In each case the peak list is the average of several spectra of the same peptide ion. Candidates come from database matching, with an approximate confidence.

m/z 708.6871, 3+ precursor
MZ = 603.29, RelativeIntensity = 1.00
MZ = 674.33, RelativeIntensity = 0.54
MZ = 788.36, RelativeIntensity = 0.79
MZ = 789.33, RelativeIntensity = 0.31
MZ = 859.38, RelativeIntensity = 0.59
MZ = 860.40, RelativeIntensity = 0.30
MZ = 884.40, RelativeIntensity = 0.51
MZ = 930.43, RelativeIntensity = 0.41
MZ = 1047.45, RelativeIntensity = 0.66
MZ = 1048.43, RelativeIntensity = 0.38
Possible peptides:
1. ALAGQKDEAYFAANAAAQASR	highly likely, 90%
Mods: none | Chemical formula: C91H142N28O31
Identified fragments:
MZ = 603.29, RelativeIntensity = 1.00, ion = y6
MZ = 674.33, RelativeIntensity = 0.54, ion = y7
MZ = 788.36, RelativeIntensity = 0.79, ion = y8
MZ = 789.33, RelativeIntensity = 0.31, ion = y8 isotope
MZ = 859.38, RelativeIntensity = 0.59, ion = y9
MZ = 860.40, RelativeIntensity = 0.30, ion = y9 isotope
MZ = 884.40, RelativeIntensity = 0.51, ion = b9
MZ = 930.43, RelativeIntensity = 0.41, ion = y10
MZ = 1047.45, RelativeIntensity = 0.66, ion = b10
MZ = 1048.43, RelativeIntensity = 0.38, ion = b10 isotope

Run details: Source organism: Zea mays. Fragmentation | HCD. The fragment scans are low resolution (about ±0.5 m/z).